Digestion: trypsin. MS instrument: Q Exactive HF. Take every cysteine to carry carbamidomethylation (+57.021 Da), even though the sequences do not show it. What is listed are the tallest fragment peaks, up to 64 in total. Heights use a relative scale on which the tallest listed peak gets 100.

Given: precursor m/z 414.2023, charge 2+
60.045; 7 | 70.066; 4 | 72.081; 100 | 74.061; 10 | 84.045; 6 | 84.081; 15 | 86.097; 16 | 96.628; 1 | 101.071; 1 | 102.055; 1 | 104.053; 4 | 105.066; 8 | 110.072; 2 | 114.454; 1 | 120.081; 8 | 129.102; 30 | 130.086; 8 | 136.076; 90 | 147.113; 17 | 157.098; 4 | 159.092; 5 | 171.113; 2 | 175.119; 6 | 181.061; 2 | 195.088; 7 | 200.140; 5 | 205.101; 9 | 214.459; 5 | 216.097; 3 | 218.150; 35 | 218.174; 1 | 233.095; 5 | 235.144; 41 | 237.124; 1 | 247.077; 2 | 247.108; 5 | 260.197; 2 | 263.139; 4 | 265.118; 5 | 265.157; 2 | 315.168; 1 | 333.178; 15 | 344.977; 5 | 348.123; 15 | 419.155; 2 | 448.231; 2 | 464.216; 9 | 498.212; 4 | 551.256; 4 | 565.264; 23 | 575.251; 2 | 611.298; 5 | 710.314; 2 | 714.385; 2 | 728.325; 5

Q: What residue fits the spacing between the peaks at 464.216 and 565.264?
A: Measured gap 101.048 versus residue mass 101.048: a match to threonine (T).

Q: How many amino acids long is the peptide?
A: The peptide is 7 residues long.

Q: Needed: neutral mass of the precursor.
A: By the relation M = (m/z − 1.00728) × 2, M is 826.390 Da.

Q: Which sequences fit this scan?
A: VYTMDAK - secure

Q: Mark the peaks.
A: {"y1": 147.11, "y2": 218.15, "y3": 333.18, "y4": 464.22, "y5": 565.26, "y6": 728.33, "b2": 263.14, "y1-H2O": 129.10, "y1-NH3": 130.09, "y2-H2O": 200.14, "y3-H2O": 315.17, "y6-H2O": 710.31, "a2": 235.14, "TM-CO internal": 205.10, "TM internal": 233.10, "YT-CO internal": 237.12, "MD internal": 247.08, "YT-H2O internal": 247.11, "YT internal": 265.12, "TMD internal": 348.12, "Imm-V": 72.08, "Imm-T": 74.06, "Imm-K-NH3": 84.08, "Imm-M": 104.05, "Imm-Y": 136.08}

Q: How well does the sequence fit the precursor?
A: Theory gives m/z 414.2020; the error is then +0.7 ppm.

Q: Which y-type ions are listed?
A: y1, y2, y3, y4, y5 and y6.